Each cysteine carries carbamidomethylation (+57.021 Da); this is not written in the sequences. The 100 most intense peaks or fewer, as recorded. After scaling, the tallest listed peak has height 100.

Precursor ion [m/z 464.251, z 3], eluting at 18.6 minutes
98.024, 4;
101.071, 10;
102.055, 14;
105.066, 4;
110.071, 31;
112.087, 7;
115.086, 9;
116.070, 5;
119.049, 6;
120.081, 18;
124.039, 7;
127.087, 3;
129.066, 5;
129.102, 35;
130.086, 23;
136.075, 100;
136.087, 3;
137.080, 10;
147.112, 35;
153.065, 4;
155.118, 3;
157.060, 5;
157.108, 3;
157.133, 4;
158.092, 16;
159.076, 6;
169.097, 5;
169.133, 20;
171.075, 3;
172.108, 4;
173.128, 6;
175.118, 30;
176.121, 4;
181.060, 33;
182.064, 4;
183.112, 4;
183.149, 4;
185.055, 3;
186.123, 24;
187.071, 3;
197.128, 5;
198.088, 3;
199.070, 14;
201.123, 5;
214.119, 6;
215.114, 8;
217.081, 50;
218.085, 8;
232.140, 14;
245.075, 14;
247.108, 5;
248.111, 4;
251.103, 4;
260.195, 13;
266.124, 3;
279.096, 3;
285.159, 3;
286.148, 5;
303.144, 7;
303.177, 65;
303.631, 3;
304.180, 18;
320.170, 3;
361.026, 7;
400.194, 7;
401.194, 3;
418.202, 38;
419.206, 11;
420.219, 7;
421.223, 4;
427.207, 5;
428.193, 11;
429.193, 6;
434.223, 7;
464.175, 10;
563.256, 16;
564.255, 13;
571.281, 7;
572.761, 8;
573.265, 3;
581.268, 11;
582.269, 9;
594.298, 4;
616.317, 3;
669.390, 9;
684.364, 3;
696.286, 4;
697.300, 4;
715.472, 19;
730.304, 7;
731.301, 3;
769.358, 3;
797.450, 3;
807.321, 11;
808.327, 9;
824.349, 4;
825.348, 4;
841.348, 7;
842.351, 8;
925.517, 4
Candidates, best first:
1. LSQHQLIHTGEK	fairly confident
Mods: none
Formula: C60H99N19O19
Theoretical neutral mass: 1389.7365 Da
Matched intensity: 18%
Cleavages seen: 7 of 11
From protein: Zinc finger protein 7 (ZNF7, P17097)
Location: 428-439
Taxon: Homo sapiens
Neutral mass: 1389.731 Da
Annotated peaks: 101.071 = imm(Q), 102.055 = imm(E), 110.071 = imm(H), 129.102 = y1-H2O+, 130.086 = y1-NH3+, 147.112 = y1+, 173.128 = a2+, 183.112 = b2-H2O+, 201.123 = b2+, 286.148 = y5++, 434.223 = y4+, 571.281 = y5+, 594.298 = b5+, 684.364 = y6+, 797.450 = y7+, 925.517 = y8+

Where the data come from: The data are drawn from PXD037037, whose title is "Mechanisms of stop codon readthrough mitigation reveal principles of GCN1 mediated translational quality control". Species in the dataset: Caenorhabditis elegans and Homo sapiens. The protease here was trypsin. These are HCD spectra acquired on Q Exactive HF.